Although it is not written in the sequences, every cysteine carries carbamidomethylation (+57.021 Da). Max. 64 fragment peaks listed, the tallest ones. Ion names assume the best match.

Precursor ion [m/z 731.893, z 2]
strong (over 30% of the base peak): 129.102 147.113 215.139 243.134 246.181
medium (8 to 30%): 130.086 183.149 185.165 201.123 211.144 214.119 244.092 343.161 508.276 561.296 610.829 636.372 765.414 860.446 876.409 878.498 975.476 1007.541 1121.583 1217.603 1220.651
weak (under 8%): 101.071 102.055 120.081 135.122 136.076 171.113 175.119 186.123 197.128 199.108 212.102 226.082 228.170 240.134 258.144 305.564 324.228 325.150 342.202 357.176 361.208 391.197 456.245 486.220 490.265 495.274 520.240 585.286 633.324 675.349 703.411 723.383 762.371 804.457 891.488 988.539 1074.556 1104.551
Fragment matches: {"147.11": "y1+", "246.18": "y2+", "361.21": "y3+", "508.28": "y4+", "636.37": "y5+", "765.41": "y6+", "878.50": "y7+", "1007.54": "y8+", "1121.58": "y9+", "561.30": "y9++", "1220.65": "y10+", "610.83": "y10++", "675.35": "y11++", "243.13": "b2+", "342.20": "b3+", "456.25": "b4+", "585.29": "b5+", "1217.60": "b10+", "129.10": "y1-H2O+", "130.09": "y1-NH3+", "228.17": "y2-H2O+", "490.27": "y4-H2O+", "495.27": "y8-H2O++", "1104.55": "y9-NH3+", "215.14": "a2+", "723.38": "precursor-NH3++", "186.12": "internal VN-CO", "214.12": "internal VN", "226.08": "internal NE-H2O", "240.13": "internal EK-H2O", "244.09": "internal NE", "258.14": "internal EK", "325.15": "internal EVN-H2O", "343.16": "internal EVN", "357.18": "internal NEL", "391.20": "internal KFD", "486.22": "internal NELE", "520.24": "internal EKFD", "102.06": "immonium E", "120.08": "immonium F"}
Ranked matches: {"LEVNELEKFDVK": "near certain"}
Modified residues: none
Formula: C66H107N15O22
Theoretical neutral mass: 1461.7715 Da
Bonds covered: 11 of 11
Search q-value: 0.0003
Protein match: Lumican (Lum, P51885)
Observed mass: 1461.771 Da
Stretches of unproven order: none

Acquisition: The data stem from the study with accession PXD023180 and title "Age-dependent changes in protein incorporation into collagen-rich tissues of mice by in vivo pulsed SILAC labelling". Origin (species): Mus musculus. Experimental condition: treatment: pulsed SILAC heavy lysine diet. The digestion used trypsin. Fragmentation technique: HCD.